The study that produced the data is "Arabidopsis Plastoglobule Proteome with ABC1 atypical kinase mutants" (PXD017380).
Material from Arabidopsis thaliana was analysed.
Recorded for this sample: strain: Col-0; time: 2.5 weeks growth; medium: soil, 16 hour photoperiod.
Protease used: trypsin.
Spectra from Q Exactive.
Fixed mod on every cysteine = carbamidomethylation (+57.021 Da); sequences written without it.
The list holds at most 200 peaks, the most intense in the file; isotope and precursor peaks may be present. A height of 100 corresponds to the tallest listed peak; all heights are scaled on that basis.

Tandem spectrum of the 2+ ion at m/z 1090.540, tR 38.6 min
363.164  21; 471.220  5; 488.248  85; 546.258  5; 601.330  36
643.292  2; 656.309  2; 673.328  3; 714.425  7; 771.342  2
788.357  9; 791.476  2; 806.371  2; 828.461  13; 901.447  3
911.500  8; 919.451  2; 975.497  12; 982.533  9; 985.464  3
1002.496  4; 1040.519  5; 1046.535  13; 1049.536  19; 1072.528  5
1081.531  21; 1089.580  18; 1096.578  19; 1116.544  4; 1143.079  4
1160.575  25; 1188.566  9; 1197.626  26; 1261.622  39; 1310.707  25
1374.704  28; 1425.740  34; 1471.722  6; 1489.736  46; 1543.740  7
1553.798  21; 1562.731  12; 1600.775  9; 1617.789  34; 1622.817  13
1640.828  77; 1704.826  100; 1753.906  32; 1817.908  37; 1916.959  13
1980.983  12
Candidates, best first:
#1 QAYLSQDLTNAM[+15.9949]NILPESR	very high, 99%
Modified residues: oxidation on M12
Elemental formula: C92H150N26O33S
Calculated mass: 2179.0579 Da
Intensity explained: 90%
Bonds covered: 14 of 18
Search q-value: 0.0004
Observed mass: 2179.065 Da
Residues whose order the peaks leave open: Q1-A2, P16-R19
Annotated peaks: 363.164 = b3, 471.220 = y4-NH3, 488.248 = y4, 546.258 = b5-NH3, 601.330 = y5, 673.328 = b6-H2O, 714.425 = y6, 788.357 = b7-H2O, 806.371 = b7, 828.461 = y7, 901.447 = b8-H2O, 911.500 = y8-CH4SO, 919.451 = b8, 975.497 = y8, 982.533 = y9-CH4SO, 1002.496 = b9-H2O, 1046.535 = y9, 1081.531 = precursor-H2O++, 1096.578 = y10-CH4SO, 1116.544 = b10-H2O, 1160.575 = y10, 1188.566 = b11-NH3, 1197.626 = y11-CH4SO, 1261.622 = y11, 1310.707 = y12-CH4SO, 1374.704 = y12, 1425.740 = y13-CH4SO, 1471.722 = y13-H2O, 1489.736 = y13, 1553.798 = y14-CH4SO, 1562.731 = b14-NH3, 1600.775 = y14-NH3, 1617.789 = y14, 1640.828 = y15-CH4SO, 1704.826 = y15, 1753.906 = y16-CH4SO, 1817.908 = y16, 1980.983 = y17